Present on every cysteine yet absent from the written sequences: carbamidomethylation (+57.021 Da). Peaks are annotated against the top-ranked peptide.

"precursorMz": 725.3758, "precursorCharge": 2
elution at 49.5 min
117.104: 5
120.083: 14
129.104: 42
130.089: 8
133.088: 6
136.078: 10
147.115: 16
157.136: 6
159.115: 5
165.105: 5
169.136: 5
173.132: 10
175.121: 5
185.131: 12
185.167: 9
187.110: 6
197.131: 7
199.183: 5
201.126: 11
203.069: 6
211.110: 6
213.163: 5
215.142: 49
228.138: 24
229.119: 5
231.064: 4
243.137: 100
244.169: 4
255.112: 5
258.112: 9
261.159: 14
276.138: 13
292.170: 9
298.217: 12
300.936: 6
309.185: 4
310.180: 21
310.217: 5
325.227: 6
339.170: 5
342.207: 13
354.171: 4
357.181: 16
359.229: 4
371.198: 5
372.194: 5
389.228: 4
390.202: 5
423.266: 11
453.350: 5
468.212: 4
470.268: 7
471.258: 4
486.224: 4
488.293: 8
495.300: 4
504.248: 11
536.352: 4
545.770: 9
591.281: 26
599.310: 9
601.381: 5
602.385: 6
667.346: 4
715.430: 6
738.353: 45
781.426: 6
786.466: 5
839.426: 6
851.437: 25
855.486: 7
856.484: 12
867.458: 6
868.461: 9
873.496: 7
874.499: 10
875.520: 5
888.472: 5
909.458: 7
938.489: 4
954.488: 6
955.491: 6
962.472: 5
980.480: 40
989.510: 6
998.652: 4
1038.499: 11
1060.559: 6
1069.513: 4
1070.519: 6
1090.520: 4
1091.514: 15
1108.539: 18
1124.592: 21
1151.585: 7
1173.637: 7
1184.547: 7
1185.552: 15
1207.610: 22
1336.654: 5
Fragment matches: 147.115 y1 +K, 261.159 y2 +N, 390.202 y3 +E, 504.248 y4 +N, 591.281 y5 +S, 738.353 y6 +F, 851.437 y7 +I, 980.480 y8 +E, 1108.539 y9 +Q, 1207.610 y10 +V, 1336.654 y11 +E, 243.137 b2 +IE, 342.207 b3 +V, 470.268 b4 +Q, 599.310 b5 +E, 129.104 y1-H2O, 130.089 y1-NH3, 372.194 y3-H2O, 962.472 y8-H2O, 1091.514 y9-NH3, 545.770 y9-H2O^2, 215.142 a2, 201.126 internal EV-CO, 211.110 internal EV-H2O, 228.138 internal VQ, 229.119 internal EV, 258.112 internal QE, 339.170 internal EVQ-H2O, 357.181 internal EVQ, 371.198 internal QEI, 486.224 internal EVQE, 120.083 imm. F
Best match: IEVQEIFSNENK
Estimated probability: 0.99
Not ruled out: nothing close
Elemental formula: C63H100N16O23; Calculated mass: 1448.7147 Da; Mass error: +15.4 ppm; Cleavages seen: 11 of 11
Looks chimeric with: KYPVLNASIDDSSDEIIYK/3 at m/z 724.05, with 292.170 b2, 310.180 y2, 423.266 y3, 488.293 b4, 536.352 y4, 601.381 b5, 786.466 b7, 867.458 y7, 873.496 b8, 954.488 y8, 1069.513 y9, 1184.547 y10

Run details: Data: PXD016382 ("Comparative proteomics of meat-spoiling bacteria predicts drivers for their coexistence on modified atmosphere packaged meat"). Conditions of this sample: material: bacterial cells; medium: meat simulation medium; time: exponential growth phase. The protease here was trypsin. The instrument in this experiment was Q Exactive HF-X; ions were fragmented by HCD.